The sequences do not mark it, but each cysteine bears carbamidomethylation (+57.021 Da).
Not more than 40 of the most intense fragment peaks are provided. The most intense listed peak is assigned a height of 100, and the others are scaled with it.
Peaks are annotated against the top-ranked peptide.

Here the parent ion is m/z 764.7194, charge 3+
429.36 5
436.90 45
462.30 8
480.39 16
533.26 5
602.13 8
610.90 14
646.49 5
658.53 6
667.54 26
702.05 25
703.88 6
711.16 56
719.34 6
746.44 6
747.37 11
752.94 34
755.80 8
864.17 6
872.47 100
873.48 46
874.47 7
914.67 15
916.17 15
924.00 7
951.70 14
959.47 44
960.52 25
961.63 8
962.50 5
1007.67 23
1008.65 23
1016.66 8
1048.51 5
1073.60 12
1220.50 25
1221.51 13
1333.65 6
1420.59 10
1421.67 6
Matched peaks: {"y(4)": 462.30, "y(5)": 533.26, "y(6)": 646.49, "y(8)": 872.47, "y(8)²⁺": 436.90, "y(9)": 959.47, "y(9)²⁺": 480.39, "y(20)²⁺": 1016.66, "b(7)": 719.34, "b(10)": 1048.51, "b(12)": 1220.50, "b(12)²⁺": 610.90, "b(13)": 1333.65, "b(13)²⁺": 667.54, "b(14)": 1420.59, "b(14)²⁺": 711.16, "b(18)²⁺": 916.17, "b(19)²⁺": 951.70, "b(21)²⁺": 1073.60, "y(18)-H2O²⁺": 914.67, "b(4)-H2O": 429.36, "b(14)-H2O²⁺": 702.05, "y(8) 13C": 873.48, "y(9) 13C": 960.52, "b(12) 13C": 1221.51, "b(14) 13C": 1421.67}
Proposed sequence: LFSVTGNAEEGDLSPELAAIMK (90%)
Modifications: none; Formula: C100H162N24O35S; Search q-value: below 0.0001

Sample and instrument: The sample material stems from Magallana gigas. Recorded for this sample: material: gill mitochondria; extract: phosphoprotein-enriched mitochondrial proteins. The proteins had been digested by trypsin. Fragment m/z values are accurate only to about 0.5.